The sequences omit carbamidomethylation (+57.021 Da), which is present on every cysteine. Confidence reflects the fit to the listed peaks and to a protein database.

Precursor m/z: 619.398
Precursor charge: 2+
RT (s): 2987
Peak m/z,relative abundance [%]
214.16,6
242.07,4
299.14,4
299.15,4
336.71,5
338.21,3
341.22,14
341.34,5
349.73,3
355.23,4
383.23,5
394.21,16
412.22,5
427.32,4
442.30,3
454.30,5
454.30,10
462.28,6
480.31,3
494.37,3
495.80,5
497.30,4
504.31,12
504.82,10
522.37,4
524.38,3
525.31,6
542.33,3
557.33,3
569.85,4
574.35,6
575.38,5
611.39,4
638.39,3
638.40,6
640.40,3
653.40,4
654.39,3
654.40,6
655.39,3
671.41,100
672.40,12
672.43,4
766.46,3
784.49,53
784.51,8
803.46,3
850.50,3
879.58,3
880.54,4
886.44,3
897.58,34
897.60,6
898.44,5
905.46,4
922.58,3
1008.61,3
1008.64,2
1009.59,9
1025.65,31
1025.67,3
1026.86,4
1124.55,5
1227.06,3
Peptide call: VLQIIPNSLIK 0.99
Matched intensity: 59%; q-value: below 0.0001; Organism: Chryseobacterium nematophagum; Neutral mass: 1236.781 Da; Stretches of unproven order: N7-K11
Interpreted peaks:
mz,ion
299.14,internal-PNS
341.22,b3
355.23,internal-LQI
412.22,internal-IPNS
442.30,y4-H2O
454.30,b4
504.31,y9-H2O 2+
557.33,y5-NH3
569.85,y10 2+
574.35,y5
653.40,y6-H2O
654.39,y6-NH3
671.41,y6
784.49,y7
879.58,y8-H2O
880.54,y8-NH3
897.58,y8
1008.61,y9-NH3
1025.65,y9

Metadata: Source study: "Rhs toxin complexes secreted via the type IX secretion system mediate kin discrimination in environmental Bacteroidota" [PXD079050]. The sample is from Chryseobacterium nematophagum. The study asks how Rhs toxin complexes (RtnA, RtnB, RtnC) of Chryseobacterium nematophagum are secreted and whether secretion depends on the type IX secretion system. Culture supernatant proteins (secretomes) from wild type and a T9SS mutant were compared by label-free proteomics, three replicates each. Conditions of this sample: material: culture supernatant (secreted proteins); genotype: wild type; time: overnight culture; extract: TCA precipitation. Digestion enzyme: trypsin. Measured on timsTOF HT.